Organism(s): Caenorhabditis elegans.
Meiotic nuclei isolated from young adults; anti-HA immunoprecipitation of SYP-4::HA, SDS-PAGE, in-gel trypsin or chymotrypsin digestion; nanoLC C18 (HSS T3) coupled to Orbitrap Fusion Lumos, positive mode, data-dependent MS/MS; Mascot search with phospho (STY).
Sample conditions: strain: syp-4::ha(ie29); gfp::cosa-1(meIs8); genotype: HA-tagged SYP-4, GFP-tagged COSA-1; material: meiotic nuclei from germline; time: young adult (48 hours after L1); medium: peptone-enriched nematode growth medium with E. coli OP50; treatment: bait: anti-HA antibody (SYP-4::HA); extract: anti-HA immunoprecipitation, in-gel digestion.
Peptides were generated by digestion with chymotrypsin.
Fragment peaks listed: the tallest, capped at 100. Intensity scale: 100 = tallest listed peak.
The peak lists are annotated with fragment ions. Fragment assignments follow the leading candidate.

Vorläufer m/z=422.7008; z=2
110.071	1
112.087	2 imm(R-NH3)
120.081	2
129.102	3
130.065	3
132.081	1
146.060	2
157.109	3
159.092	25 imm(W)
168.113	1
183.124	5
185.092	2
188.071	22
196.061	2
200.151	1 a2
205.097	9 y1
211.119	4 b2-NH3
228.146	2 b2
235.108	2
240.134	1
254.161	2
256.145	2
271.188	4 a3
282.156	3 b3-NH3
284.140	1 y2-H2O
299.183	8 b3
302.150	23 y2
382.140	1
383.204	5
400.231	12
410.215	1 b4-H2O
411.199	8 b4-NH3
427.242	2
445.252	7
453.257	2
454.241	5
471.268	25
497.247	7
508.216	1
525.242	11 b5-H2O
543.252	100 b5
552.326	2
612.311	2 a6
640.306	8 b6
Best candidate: RAAEDPW (firm, 98%)
Modifications: none
Formula: C37H53N11O12
Calculated mass: 843.3875 Da
Precursor error: -0.6 ppm
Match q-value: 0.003
Protein: Propionyl-CoA carboxylase beta chain, mitochondrial (pccb-1, Q20676)
Location: 285-291
Measured neutral mass: 843.387 Da
Specificity: one end was not made by the enzyme
Residues the ladder does not order: R1-A2, E4-D5